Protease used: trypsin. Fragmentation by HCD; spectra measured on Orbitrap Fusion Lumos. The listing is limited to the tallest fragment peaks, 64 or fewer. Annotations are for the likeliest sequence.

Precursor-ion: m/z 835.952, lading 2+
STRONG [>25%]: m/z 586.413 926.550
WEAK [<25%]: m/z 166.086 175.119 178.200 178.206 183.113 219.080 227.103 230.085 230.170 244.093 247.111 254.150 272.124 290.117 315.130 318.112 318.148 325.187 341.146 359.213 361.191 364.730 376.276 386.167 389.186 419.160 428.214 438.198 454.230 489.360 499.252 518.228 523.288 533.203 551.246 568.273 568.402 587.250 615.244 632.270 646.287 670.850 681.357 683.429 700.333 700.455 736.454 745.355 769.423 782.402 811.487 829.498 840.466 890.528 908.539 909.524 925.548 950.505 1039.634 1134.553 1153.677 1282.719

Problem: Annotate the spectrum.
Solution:
183.113 b2-CH4SO
219.080 internal M[+15.9949]A
227.103 internal PE
230.170 cleaved tag
244.093 internal EN
247.111 b2
254.150 b3-CH4SO
272.124 internal AAE
290.117 internal M[+15.9949]AA
315.130 internal AEN
318.148 b3
325.187 b4-CH4SO
341.146 internal PEN
361.191 a4
376.276 y1
386.167 internal AAEN
389.186 b4
419.160 internal M[+15.9949]AAE
428.214 internal AENI
438.198 internal PENP
454.230 b5-CH4SO
489.360 y2
518.228 b5
568.273 b6-CH4SO
568.402 y3-H2O
586.413 y3
615.244 b6-NH3
632.270 b6
681.357 b7-CH4SO
683.429 y4-NH3
700.455 y4
745.355 b7
811.487 y5-H2O
829.498 y5
908.539 y6-H2O
909.524 y6-NH3
926.550 y6
1039.634 y7
1153.677 y8
1282.719 y9

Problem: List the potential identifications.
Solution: VM[+15.9949]AAENIPENPLK[+229.1629]
Reliability: 99%
Competing matches: none